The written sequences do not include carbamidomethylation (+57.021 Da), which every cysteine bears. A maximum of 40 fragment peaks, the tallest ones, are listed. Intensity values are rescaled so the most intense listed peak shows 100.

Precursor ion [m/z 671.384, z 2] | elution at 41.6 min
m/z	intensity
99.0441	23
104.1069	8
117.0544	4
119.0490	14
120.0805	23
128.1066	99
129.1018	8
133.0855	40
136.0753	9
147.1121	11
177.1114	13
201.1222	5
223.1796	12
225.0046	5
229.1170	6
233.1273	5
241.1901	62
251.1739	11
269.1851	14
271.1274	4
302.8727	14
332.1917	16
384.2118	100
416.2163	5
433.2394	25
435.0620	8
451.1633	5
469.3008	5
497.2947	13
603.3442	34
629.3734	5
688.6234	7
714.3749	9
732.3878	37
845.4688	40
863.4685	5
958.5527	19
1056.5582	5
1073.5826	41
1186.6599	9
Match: [+42.0106]-LLDLLEGLTGQK
P(correct): 0.80
Labelled peaks:
99.0441	23	?
104.1069	8	?
117.0544	4	?
119.0490	14	?
120.0805	23	?
128.1066	99	a1
129.1018	8	y1-H2O
133.0855	40	?
136.0753	9	?
147.1121	11	y1
177.1114	13	?
201.1222	5	int LD-CO
223.1796	12	?
225.0046	5	?
229.1170	6	int LD
233.1273	5	?
241.1901	62	a2
251.1739	11	b2-H2O
269.1851	14	b2
271.1274	4	?
302.8727	14	?
332.1917	16	y3
384.2118	100	b3
416.2163	5	y4-NH3
433.2394	25	y4
435.0620	8	?
451.1633	5	?
469.3008	5	a4
497.2947	13	b4
603.3442	34	y6
629.3734	5	?
688.6234	7	?
714.3749	9	y7-H2O
732.3878	37	y7
845.4688	40	y8
863.4685	5	?
958.5527	19	y9
1056.5582	5	y10-NH3
1073.5826	41	y10
1186.6599	9	y11

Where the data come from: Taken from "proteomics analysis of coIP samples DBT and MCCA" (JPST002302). The sample comes from Mus musculus. Sample details: genotype: wild type; treatment: anti-MCCA antibody pull-down. For digestion, trypsin was used. Mass spectrometer: Q Exactive. Fragmentation method: HCD.